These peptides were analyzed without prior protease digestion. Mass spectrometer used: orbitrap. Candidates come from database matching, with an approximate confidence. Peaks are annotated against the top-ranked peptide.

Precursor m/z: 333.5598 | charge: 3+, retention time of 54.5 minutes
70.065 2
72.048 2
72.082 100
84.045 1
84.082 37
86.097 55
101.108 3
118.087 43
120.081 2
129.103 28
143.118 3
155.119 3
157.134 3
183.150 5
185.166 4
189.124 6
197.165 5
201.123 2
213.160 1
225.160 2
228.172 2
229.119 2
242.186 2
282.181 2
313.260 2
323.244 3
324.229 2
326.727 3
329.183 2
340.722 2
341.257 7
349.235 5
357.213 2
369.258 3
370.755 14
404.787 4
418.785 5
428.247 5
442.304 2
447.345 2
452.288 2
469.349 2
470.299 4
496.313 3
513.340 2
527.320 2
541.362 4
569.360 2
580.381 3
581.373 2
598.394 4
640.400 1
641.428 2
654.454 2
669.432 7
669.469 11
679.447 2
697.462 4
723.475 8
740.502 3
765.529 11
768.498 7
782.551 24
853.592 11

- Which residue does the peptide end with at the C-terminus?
  Residue: valine (V).

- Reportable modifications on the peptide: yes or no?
  None.

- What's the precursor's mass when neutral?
  That works out to 997.658 Da: (m/z − 1.00728) × 3.

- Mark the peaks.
  118.087 -> y1 +V, 189.124 -> y2 +A, 242.186 -> b2 +KL, 341.257 -> b3 +V, 469.349 -> b4 +K, 598.394 -> b5 +E, 697.462 -> b6 +V, 349.235 -> b6 2+, 640.400 -> y6-H2O, 225.160 -> b2-NH3, 323.244 -> b3-H2O, 324.229 -> b3-NH3, 580.381 -> b5-H2O, 679.447 -> b6-H2O, 340.722 -> b6-NH3 2+, 101.108 -> a1, 313.260 -> a3, 669.469 -> a6, 185.166 -> int LV-CO, 201.123 -> int EV-CO, 213.160 -> int LV, 228.172 -> int VK, 229.119 -> int EV, 357.213 -> int VKE, 470.299 -> int LVKE, 72.082 -> Imm-V, 84.045 -> Imm-E-H2O, 84.082 -> Imm-K-NH3, 86.097 -> Imm-L/I

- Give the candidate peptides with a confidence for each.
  {"KLVKEVIAV": "firm"}

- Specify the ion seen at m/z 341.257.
  m/z 341.257 is labelled b3, which refers to the first 3 residues (KLV), charge 1+.

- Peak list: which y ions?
  y1 and y2.

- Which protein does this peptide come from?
  Electron transfer flavoprotein subunit beta (ETFB, P38117), residues 56 to 64.